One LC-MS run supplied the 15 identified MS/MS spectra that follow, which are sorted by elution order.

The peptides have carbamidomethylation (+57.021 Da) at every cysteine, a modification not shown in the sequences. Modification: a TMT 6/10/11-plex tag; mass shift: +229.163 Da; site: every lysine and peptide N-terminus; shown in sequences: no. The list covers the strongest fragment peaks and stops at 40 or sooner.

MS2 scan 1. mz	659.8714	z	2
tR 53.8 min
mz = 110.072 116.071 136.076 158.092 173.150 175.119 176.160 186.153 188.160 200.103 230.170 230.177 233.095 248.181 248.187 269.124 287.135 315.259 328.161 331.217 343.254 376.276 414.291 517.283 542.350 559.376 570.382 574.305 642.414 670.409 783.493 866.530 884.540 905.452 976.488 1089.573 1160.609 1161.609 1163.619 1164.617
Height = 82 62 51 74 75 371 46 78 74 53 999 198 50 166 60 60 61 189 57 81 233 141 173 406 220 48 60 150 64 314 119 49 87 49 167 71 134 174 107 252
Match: LAQQLTMER
Probability: 0.99
Alternative assignments: none in contention
Precursor error: +0.4 ppm
Residues the ladder does not order: M7-E8
Matched peaks: cleaved tag at 230.170 | y1+ at 175.119 | b4+ at 670.409 | b1+ at 343.254 | b3+ at 542.350 | a1+ at 315.259 | b2+ at 414.291 | y8+ at 976.488 | b5+ at 783.493 | b6+ at 884.540 | y1-NH3+ at 158.092 | a4+ at 642.414 | y2-NH3+ at 287.135 | int. AQQ at 328.161 | y7+ at 905.452 | b6-H2O+ at 866.530

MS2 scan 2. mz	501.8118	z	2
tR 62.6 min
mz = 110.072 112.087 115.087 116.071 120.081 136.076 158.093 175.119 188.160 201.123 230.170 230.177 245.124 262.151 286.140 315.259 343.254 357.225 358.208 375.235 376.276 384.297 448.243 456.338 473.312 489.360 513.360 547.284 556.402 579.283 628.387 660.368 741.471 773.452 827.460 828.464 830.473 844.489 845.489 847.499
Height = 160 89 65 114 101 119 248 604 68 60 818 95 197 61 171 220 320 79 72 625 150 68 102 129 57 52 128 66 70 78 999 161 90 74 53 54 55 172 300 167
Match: LLGDLSR
Probability: 0.99
Alternative assignments: none in contention
Precursor error: +1.8 ppm
Residues the ladder does not order: none
Matched peaks: b4+ at 628.387 | cleaved tag at 230.170 | y3+ at 375.235 | y1+ at 175.119 | b1+ at 343.254 | y1-NH3+ at 158.093 | a1+ at 315.259 | y2-NH3+ at 245.124 | int. LGD at 286.140 | y6+ at 660.368 | b2+ at 456.338 | b3+ at 513.360 | b5+ at 741.471 | immonium R-NH3 at 112.087 | y3-H2O+ at 357.225 | y3-NH3+ at 358.208 | y5+ at 547.284 | y2+ at 262.151 | int. LS at 201.123

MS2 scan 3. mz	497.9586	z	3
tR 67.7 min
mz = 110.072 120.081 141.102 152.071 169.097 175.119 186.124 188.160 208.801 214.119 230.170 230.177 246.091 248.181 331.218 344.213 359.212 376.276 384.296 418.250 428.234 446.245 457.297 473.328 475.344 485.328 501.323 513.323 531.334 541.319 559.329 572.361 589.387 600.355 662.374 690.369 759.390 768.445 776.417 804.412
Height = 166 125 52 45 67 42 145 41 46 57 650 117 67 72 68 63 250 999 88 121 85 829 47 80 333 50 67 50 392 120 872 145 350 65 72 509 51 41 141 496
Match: ESIMNVNVK
Probability: 0.99
Alternative assignments: none in contention
Precursor error: +0.5 ppm
Residues the ladder does not order: none
Matched peaks: y1+ at 376.276 | b3+ at 559.329 | b2+ at 446.245 | cleaved tag at 230.170 | b4+ at 690.369 | b5+ at 804.412 | a3+ at 531.334 | y3+ at 589.387 | y2+ at 475.344 | b1+ at 359.212 | y3-NH3+ at 572.361 | int. NV-CO at 186.124 | a5+ at 776.417 | a2+ at 418.250 | b3-H2O+ at 541.319 | b2-H2O+ at 428.234 | a4+ at 662.374 | a1+ at 331.218 | int. MN at 246.091 | int. NV at 214.119

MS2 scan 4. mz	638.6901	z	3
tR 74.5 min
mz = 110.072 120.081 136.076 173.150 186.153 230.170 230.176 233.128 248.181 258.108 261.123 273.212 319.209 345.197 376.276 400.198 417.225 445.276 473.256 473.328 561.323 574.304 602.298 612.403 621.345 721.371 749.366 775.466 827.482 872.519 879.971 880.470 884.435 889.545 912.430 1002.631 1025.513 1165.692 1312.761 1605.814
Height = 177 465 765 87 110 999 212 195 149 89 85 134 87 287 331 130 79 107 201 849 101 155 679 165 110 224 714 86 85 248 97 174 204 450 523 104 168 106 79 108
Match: DQEFYIPYRPK
Probability: 0.99
Alternative assignments: none in contention
Precursor error: +1.7 ppm
Residues the ladder does not order: P7-R9
Matched peaks: cleaved tag at 230.170 | y2+ at 473.328 | immonium Y at 136.076 | b4+ at 749.366 | b3+ at 602.298 | b5+ at 912.430 | immonium F at 120.081 | y5+ at 889.545 | y1+ at 376.276 | b1+ at 345.197 | y5-NH3+ at 872.519 | b9++ at 721.371 | a5+ at 884.435 | b2+ at 473.256 | int. PY-CO at 233.128 | b6+ at 1025.513 | y3-NH3+ at 612.403 | a3+ at 574.304 | y5++ at 445.276 | y7+ at 1165.692 | y6+ at 1002.631 | int. QE at 258.108 | y4-NH3+ at 775.466 | int. PY at 261.123 | y8+ at 1312.761 | int. PYR at 417.225

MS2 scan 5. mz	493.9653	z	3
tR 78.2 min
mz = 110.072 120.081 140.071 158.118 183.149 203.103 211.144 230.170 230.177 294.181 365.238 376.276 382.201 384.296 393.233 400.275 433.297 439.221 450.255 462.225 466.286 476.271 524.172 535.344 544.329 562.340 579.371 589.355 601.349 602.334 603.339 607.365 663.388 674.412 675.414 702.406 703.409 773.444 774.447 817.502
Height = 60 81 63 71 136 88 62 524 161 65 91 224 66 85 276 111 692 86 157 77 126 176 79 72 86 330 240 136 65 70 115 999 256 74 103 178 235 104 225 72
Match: YTLPLTEGK
Probability: 0.99
Alternative assignments: none in contention
Precursor error: -0.6 ppm
Residues the ladder does not order: T2-L3, P4-L5
Matched peaks: b3+ at 607.365 | y2+ at 433.297 | cleaved tag at 230.170 | y3+ at 562.340 | b1+ at 393.233 | y4+ at 663.388 | a3+ at 579.371 | y1+ at 376.276 | b2-H2O+ at 476.271 | b3-H2O+ at 589.355 | int. LP-CO at 183.149 | a2+ at 466.286 | a1+ at 365.238 | y8++ at 544.329 | b5+ at 817.502 | int. LP at 211.144

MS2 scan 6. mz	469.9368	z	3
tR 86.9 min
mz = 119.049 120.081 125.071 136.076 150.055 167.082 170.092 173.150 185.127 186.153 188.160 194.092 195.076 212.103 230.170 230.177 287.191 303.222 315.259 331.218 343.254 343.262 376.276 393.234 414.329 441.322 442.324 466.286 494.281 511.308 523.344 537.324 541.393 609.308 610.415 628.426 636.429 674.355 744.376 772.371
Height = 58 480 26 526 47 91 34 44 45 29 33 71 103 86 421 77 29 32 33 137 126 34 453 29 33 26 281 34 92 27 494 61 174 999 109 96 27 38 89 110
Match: TYDYLFK
Probability: 0.99
Alternative assignments: none in contention
Precursor error: +2.4 ppm
Residues the ladder does not order: none
Matched peaks: b3+ at 609.308 | immonium Y at 136.076 | y2+ at 523.344 | immonium F at 120.081 | y1+ at 376.276 | cleaved tag at 230.170 | b1+ at 331.218 | b4+ at 772.371 | b2+ at 494.281 | a4+ at 744.376 | a2+ at 466.286 | a1+ at 303.222 | y3+ at 636.429

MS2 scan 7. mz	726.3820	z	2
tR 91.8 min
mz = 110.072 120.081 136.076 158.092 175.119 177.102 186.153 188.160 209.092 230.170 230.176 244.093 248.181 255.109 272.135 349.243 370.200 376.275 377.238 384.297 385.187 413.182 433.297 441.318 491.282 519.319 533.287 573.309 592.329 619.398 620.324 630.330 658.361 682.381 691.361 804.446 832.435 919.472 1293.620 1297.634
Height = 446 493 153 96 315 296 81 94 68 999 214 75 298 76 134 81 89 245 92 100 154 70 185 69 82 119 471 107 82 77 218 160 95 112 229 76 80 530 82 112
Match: FNEALDIMNR
Probability: 0.99
Alternative assignments: none in contention
Precursor error: +3.7 ppm
Residues the ladder does not order: I7-N9
Matched peaks: cleaved tag at 230.170 | b6+ at 919.472 | immonium F at 120.081 | y4+ at 533.287 | y1+ at 175.119 | b4+ at 691.361 | b3+ at 620.324 | y2-NH3+ at 272.135 | y1-NH3+ at 158.092 | b1+ at 377.238 | b2+ at 491.282 | a3+ at 592.329 | a1+ at 349.243 | y7+ at 832.435 | b5+ at 804.446

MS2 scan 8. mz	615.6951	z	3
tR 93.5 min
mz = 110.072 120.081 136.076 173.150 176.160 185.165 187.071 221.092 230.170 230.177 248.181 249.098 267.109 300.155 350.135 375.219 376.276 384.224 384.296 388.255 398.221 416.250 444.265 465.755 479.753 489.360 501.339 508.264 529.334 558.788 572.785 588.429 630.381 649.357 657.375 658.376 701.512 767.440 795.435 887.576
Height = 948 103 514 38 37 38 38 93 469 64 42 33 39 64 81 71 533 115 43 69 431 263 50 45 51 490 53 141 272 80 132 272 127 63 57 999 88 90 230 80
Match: WIEHYGEIVIK
Probability: 0.99
Alternative assignments: none in contention
Precursor error: +1.8 ppm
Residues the ladder does not order: none
Matched peaks: b3+ at 658.376 | immonium H at 110.072 | y1+ at 376.276 | immonium Y at 136.076 | y2+ at 489.360 | cleaved tag at 230.170 | b4++ at 398.221 | b2+ at 529.334 | y3+ at 588.429 | b1+ at 416.250 | b4+ at 795.435 | b6++ at 508.264 | b7++ at 572.785 | a3+ at 630.381 | int. YG at 221.092 | a4+ at 767.440 | y4+ at 701.512 | int. YGE at 350.135 | y6+ at 887.576 | a1+ at 388.255 | int. GEI at 300.155 | a2+ at 501.339 | b5++ at 479.753 | int. EH at 267.109 | int. GE at 187.071 | int. EH-H2O at 249.098

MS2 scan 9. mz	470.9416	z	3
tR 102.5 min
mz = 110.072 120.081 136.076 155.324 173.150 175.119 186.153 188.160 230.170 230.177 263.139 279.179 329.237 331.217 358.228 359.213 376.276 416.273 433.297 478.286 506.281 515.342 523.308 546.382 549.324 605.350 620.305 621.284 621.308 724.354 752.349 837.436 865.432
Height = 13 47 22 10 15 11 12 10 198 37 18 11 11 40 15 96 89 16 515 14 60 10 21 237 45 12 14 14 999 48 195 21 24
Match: EFDMILGK
Probability: 0.99
Alternative assignments: none in contention
Precursor error: +2.5 ppm
Residues the ladder does not order: none
Matched peaks: b3+ at 621.308 | y2+ at 433.297 | y3+ at 546.382 | cleaved tag at 230.170 | b4+ at 752.349 | b1+ at 359.213 | y1+ at 376.276 | b2+ at 506.281 | a4+ at 724.354 | immonium F at 120.081 | a1+ at 331.217 | b5+ at 865.432 | a5+ at 837.436 | y2-NH3+ at 416.273 | a2+ at 478.286

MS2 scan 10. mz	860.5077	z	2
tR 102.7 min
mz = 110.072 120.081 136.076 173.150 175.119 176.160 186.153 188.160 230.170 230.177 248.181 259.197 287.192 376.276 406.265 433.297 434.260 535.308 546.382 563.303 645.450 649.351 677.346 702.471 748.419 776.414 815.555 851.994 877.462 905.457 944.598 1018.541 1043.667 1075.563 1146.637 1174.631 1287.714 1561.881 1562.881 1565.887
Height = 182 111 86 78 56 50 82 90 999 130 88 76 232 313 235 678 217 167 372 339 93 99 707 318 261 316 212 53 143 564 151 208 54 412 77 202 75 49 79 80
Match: GFENVELGVIGK
Probability: 0.99
Alternative assignments: none in contention
Precursor error: +2.1 ppm
Residues the ladder does not order: none
Matched peaks: cleaved tag at 230.170 | b4+ at 677.346 | y2+ at 433.297 | b6+ at 905.457 | b8+ at 1075.563 | y3+ at 546.382 | b3+ at 563.303 | y5+ at 702.471 | b5+ at 776.414 | y1+ at 376.276 | a5+ at 748.419 | a2+ at 406.265 | b1+ at 287.192 | b2+ at 434.260 | y6+ at 815.555 | b7+ at 1018.541 | b9+ at 1174.631 | a3+ at 535.308 | y7+ at 944.598 | a6+ at 877.462 | immonium F at 120.081 | a4+ at 649.351 | y4+ at 645.450 | a9+ at 1146.637 | a1+ at 259.197 | b10+ at 1287.714 | y8+ at 1043.667 | precursor-NH3++ at 851.994

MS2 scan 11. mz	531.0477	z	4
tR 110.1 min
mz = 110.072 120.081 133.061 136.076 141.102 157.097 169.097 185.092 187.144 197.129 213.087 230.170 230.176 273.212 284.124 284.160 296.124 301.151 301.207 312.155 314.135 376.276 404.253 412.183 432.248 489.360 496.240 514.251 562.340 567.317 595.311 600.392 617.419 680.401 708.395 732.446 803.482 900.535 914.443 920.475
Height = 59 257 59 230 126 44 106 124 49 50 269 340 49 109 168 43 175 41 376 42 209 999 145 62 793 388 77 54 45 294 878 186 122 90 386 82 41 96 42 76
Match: AMYLPDTLSPADQLK
Probability: 0.99
Alternative assignments: none in contention
Precursor error: +1.1 ppm
Residues the ladder does not order: P5-D6, T7-S9
Matched peaks: y1+ at 376.276 | b3+ at 595.311 | b2+ at 432.248 | y2+ at 489.360 | b4+ at 708.395 | b1+ at 301.207 | cleaved tag at 230.170 | a3+ at 567.317 | int. PD at 213.087 | immonium Y at 136.076 | int. PDT at 314.135 | y3-NH3+ at 600.392 | int. PDT-H2O at 296.124 | int. PAD at 284.124 | a2+ at 404.253 | int. PA-CO at 141.102 | int. SP at 185.092 | y3+ at 617.419 | a1+ at 273.212 | int. PA at 169.097 | y6+ at 900.535 | a4+ at 680.401 | y4+ at 732.446 | b6+ at 920.475 | int. PADQ at 412.183 | int. PDTLS at 514.251 | int. SP-CO at 157.097 | y5+ at 803.482

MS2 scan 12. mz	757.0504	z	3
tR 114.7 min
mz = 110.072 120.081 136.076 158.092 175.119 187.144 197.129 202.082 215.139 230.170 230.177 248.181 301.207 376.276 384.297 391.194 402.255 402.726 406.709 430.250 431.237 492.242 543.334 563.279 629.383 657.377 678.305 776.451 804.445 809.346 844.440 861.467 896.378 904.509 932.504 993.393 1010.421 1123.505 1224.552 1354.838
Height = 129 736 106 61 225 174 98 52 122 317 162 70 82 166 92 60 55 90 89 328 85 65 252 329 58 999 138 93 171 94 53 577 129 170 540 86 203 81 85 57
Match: AELNFGAITLNSMDATSER
Probability: 0.99
Alternative assignments: none in contention
Precursor error: +1.5 ppm
Residues the ladder does not order: S17-E18
Matched peaks: b4+ at 657.377 | immonium F at 120.081 | b6+ at 861.467 | b7+ at 932.504 | y5+ at 563.279 | b2+ at 430.250 | cleaved tag at 230.170 | b3+ at 543.334 | y1+ at 175.119 | y9+ at 1010.421 | int. IT-CO at 187.144 | b5+ at 804.445 | a7+ at 904.509 | y6+ at 678.305 | y8+ at 896.378 | int. IT at 215.139 | int. IT-H2O at 197.129 | y7+ at 809.346 | a5+ at 776.451 | y9-NH3+ at 993.393 | y11+ at 1224.552 | b1+ at 301.207 | y10+ at 1123.505 | y4+ at 492.242 | y1-NH3+ at 158.092 | y3+ at 391.194 | a4+ at 629.383 | a2+ at 402.255 | b6-NH3+ at 844.440 | int. NS at 202.082

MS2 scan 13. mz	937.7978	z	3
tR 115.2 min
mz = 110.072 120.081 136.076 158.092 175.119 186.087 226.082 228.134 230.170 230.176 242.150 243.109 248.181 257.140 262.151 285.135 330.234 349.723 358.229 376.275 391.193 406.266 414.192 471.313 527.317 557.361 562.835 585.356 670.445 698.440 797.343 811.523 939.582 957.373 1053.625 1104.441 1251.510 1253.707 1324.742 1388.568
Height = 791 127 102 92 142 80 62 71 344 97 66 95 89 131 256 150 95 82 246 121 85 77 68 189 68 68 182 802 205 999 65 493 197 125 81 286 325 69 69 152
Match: QLNIIQNAEAVHFFCNYEESR
Probability: 0.99
Alternative assignments: none in contention
Precursor error: +2.4 ppm
Residues the ladder does not order: A8-E9, N16-E18
Matched peaks: b4+ at 698.440 | b3+ at 585.356 | immonium H at 110.072 | b5+ at 811.523 | cleaved tag at 230.170 | y9+ at 1251.510 | y8+ at 1104.441 | y2+ at 262.151 | b1+ at 358.229 | a4+ at 670.445 | b6+ at 939.582 | b2+ at 471.313 | y10+ at 1388.568 | int. HF at 285.135 | y1+ at 175.119 | int. HF-CO at 257.140 | immonium F at 120.081 | y7+ at 957.373 | immonium Y at 136.076 | a1+ at 330.234 | int. QN at 243.109 | y1-NH3+ at 158.092 | y3+ at 391.193 | b7+ at 1053.625 | int. NA at 186.087 | int. LN at 228.134 | b9+ at 1253.707 | b10+ at 1324.742 | a3+ at 557.361 | int. IQ at 242.150 | y6+ at 797.343

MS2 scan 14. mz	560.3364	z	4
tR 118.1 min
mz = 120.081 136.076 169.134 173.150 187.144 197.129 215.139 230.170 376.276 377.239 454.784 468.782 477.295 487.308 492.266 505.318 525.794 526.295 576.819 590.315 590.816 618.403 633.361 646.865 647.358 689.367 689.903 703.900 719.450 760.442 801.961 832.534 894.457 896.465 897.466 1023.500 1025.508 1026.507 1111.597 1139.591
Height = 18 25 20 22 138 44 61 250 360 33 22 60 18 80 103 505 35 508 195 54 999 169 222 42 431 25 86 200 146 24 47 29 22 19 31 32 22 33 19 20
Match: FDSKDEILLTLEK
Probability: 0.99
Alternative assignments: none in contention
Precursor error: +1.7 ppm
Residues the ladder does not order: S3-K4
Matched peaks: b6++ at 590.816 | b5++ at 526.295 | y2+ at 505.318 | b7++ at 647.358 | y1+ at 376.276 | cleaved tag at 230.170 | b8++ at 703.900 | y3+ at 618.403 | y4+ at 719.450 | int. LT-CO at 187.144 | b2+ at 492.266 | y2-H2O+ at 487.308 | int. LT at 215.139 | b4++ at 468.782 | b10-H2O++ at 801.961 | int. LT-H2O at 197.129 | b1+ at 377.239 | y5+ at 832.534 | int. SKDE at 689.367 | b9++ at 760.442 | immonium F at 120.081

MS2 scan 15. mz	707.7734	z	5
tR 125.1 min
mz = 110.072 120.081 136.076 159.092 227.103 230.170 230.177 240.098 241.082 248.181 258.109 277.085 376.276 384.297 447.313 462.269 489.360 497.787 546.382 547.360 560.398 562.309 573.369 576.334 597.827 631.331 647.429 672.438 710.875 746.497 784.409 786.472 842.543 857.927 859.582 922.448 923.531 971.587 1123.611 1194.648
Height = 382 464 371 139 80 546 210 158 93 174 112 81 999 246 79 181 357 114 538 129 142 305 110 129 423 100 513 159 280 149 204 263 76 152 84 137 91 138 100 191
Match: QFAPIHAEAPEFM[Oxidation]EM[Oxidation]SVEQEILVTGIK
Probability: 0.99
Alternative assignments: none in contention
Precursor error: +3.2 ppm
Residues the ladder does not order: Q1-A3, P4-I5, P10-E11, M15-I21
Matched peaks: y1+ at 376.276 | cleaved tag at 230.170 | y3+ at 546.382 | y4+ at 647.429 | immonium F at 120.081 | b9++ at 597.827 | immonium H at 110.072 | y2+ at 489.360 | b8++ at 562.309 | b11++ at 710.875 | b5+ at 786.472 | b12++ at 784.409 | b9+ at 1194.648 | b6++ at 462.269 | int. EQ-H2O at 240.098 | b13++ at 857.927 | y5+ at 746.497 | b14++ at 922.448 | b3+ at 576.334 | b7++ at 497.787 | int. EQ at 258.109 | b8+ at 1123.611 | b6+ at 923.531 | y6+ at 859.582 | int. M[Oxidation]E at 277.085 | int. PE at 227.103

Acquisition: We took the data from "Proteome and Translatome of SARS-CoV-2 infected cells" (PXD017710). Source organism: Homo sapiens. Sample details: run type: fraction series; material: cells; fraction: 5. Proteins were proteolysed with trypsin. Fragmentation by HCD; spectra measured on Q Exactive HF.